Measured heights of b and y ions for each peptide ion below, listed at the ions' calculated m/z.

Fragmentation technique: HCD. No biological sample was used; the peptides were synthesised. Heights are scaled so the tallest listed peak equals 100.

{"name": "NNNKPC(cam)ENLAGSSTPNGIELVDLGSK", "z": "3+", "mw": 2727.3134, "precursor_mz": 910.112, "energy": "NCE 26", "msms": [[1644.844, 4, "y17"], [1573.807, 11, "y16"], [1487.654, 10, "b14"], [1429.753, 6, "y14"], [1386.607, 4, "b13"], [1342.721, 12, "y13"], [1299.575, 7, "b12"], [1241.674, 100, "y12"], [1212.543, 6, "b11"], [1163.042, 4, "b22++"], [1155.521, 12, "b10"], [1144.621, 5, "y11"], [1105.529, 3, "b21++"], [1084.484, 13, "b9"], [1030.578, 18, "y10"], [973.556, 6, "y9"], [971.400, 14, "b8"], [860.472, 27, "y8"], [731.430, 12, "y7"], [671.864, 10, "y13++"], [650.291, 10, "b12++"], [621.340, 58, "y12++"], [618.346, 13, "y6"], [606.775, 7, "b11++"], [578.264, 13, "b10++"], [542.746, 18, "b9++"], [519.277, 20, "y5"], [486.204, 13, "b8++"], [471.231, 5, "b4"], [404.250, 11, "y4"], [343.136, 3, "b3"], [291.166, 9, "y3"], [234.145, 5, "y2"], [229.093, 14, "b2"], [147.113, 6, "y1"]]}

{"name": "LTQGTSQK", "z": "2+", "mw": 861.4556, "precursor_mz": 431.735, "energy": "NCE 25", "msms": [[749.379, 55, "y7"], [648.331, 100, "y6"], [520.273, 60, "y5"], [463.251, 7, "y4"], [400.219, 4, "b4"], [375.193, 32, "y7++"], [362.203, 9, "y3"], [324.669, 27, "y6++"], [275.171, 3, "y2"], [215.139, 59, "b2"], [147.113, 11, "y1"]]}

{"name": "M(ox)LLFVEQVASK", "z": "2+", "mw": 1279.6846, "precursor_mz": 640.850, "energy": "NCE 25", "msms": [[1133.656, 4, "y10"], [1047.554, 2, "b9"], [1020.572, 62, "y9"], [976.517, 2, "b8"], [907.488, 100, "y8"], [877.449, 2, "b7"], [760.420, 43, "y7"], [749.390, 1, "b6"], [661.352, 32, "y6"], [620.348, 7, "b5"], [532.309, 8, "y5"], [521.279, 13, "b4"], [510.790, 3, "y9++"], [454.248, 2, "y8++"], [404.250, 6, "y4"], [374.211, 100, "b3"], [305.182, 13, "y3"], [261.127, 98, "b2"], [234.145, 11, "y2"], [147.113, 3, "y1"]]}

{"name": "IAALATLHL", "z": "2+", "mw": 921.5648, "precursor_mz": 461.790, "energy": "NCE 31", "msms": [[809.488, 38, "y8"], [738.451, 61, "y7"], [667.414, 21, "y6"], [554.330, 42, "y5"], [483.293, 17, "y4"], [382.245, 15, "y3"], [269.161, 100, "y2"], [256.166, 39, "b3"], [185.128, 88, "b2"], [132.102, 4, "y1"]]}

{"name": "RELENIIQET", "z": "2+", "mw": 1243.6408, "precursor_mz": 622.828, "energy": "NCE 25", "msms": [[1125.590, 7, "b9"], [996.547, 60, "b8"], [868.489, 100, "b7"], [755.405, 70, "b6"], [642.321, 16, "b5"], [563.299, 15, "b9++"], [528.278, 4, "b4"], [498.777, 5, "b8++"], [490.251, 6, "y4"], [434.748, 18, "b7++"], [399.235, 1, "b3"], [378.206, 13, "b6++"], [377.167, 17, "y3"], [321.664, 1, "b5++"], [249.108, 11, "y2"], [120.066, 8, "y1"]]}

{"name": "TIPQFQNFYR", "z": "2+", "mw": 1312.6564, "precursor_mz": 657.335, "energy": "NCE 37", "msms": [[1099.532, 73, "y8"], [1002.479, 50, "y7"], [874.421, 100, "y6"], [727.352, 29, "y5"], [599.294, 18, "y4"], [550.270, 10, "y8++"], [485.251, 8, "y3"], [338.182, 8, "y2"], [215.139, 5, "b2"], [175.119, 17, "y1"]]}

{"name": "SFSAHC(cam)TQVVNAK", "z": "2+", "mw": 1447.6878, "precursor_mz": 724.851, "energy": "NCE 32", "msms": [[1302.590, 10, "b12"], [1231.552, 15, "b11"], [1214.595, 19, "y11"], [1127.563, 10, "y10"], [1117.510, 39, "b10"], [1056.526, 48, "y9"], [1018.441, 81, "b9"], [919.467, 62, "y8"], [791.314, 17, "b7"], [759.436, 43, "y7"], [690.266, 30, "b6"], [681.335, 13, "y12++"], [658.388, 11, "y6"], [651.798, 11, "b12++"], [616.280, 3, "b11++"], [607.801, 49, "y11++"], [564.285, 21, "y10++"], [559.258, 5, "b10++"], [530.330, 22, "y5"], [530.236, 42, "b5"], [528.766, 90, "y9++"], [509.724, 20, "b9++"], [460.190, 19, "b8++"], [431.261, 54, "y4"], [396.161, 3, "b7++"], [393.177, 3, "b4"], [332.193, 100, "y3"], [322.140, 26, "b3"], [235.108, 52, "b2"], [218.150, 65, "y2"], [147.113, 52, "y1"]]}

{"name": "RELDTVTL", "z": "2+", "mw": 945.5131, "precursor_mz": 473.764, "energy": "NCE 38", "msms": [[815.426, 4, "b7"], [714.378, 24, "b6"], [615.310, 85, "b5"], [514.262, 100, "b4"], [408.217, 3, "b7++"], [399.235, 8, "b3"], [308.158, 1, "b5++"], [286.151, 5, "b2"], [233.150, 53, "y2"], [132.102, 37, "y1"]]}

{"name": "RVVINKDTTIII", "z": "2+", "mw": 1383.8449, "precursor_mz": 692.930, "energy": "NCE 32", "msms": [[1140.674, 34, "b10"], [1027.589, 34, "b9"], [926.542, 23, "b8"], [825.494, 94, "b7"], [710.467, 51, "b6"], [627.382, 20, "b11++"], [582.372, 97, "b5"], [570.840, 60, "b10++"], [565.345, 6, "y10++"], [514.298, 46, "b9++"], [468.329, 100, "b4"], [463.775, 57, "b8++"], [413.251, 69, "b7++"], [355.737, 6, "b6++"], [355.245, 60, "b3"], [256.177, 14, "b2"], [245.186, 46, "y2"], [132.102, 11, "y1"]]}

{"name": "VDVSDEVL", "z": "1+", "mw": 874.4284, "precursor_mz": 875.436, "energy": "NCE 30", "msms": [[744.341, 9, "b7"], [645.273, 100, "b6"], [516.230, 31, "b5"], [401.203, 22, "b4"], [314.171, 49, "b3"], [231.170, 14, "y2"], [215.103, 57, "b2"], [132.102, 6, "y1"]]}

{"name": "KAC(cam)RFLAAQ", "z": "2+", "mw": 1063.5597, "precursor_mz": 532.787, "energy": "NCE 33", "msms": [[936.472, 21, "y8"], [918.498, 20, "b8"], [865.435, 10, "y7"], [847.461, 14, "b7"], [776.424, 9, "b6"], [705.404, 2, "y6"], [663.340, 2, "b5"], [516.271, 4, "b4"], [459.753, 26, "b8++"], [424.234, 21, "b7++"], [402.235, 1, "y4"], [388.715, 7, "b6++"], [289.151, 5, "y3"], [218.114, 30, "y2"], [200.139, 4, "b2"], [147.076, 100, "y1"]]}

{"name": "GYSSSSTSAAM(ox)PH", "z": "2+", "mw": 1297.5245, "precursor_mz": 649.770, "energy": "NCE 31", "msms": [[991.415, 21, "y10"], [904.383, 54, "y9"], [817.351, 58, "y8"], [730.319, 49, "y7"], [629.271, 46, "y6"], [542.239, 29, "y5"], [471.202, 28, "y4"], [400.165, 14, "y3"], [308.124, 32, "b3"], [253.130, 100, "y2"], [221.092, 69, "b2"], [156.077, 26, "y1"]]}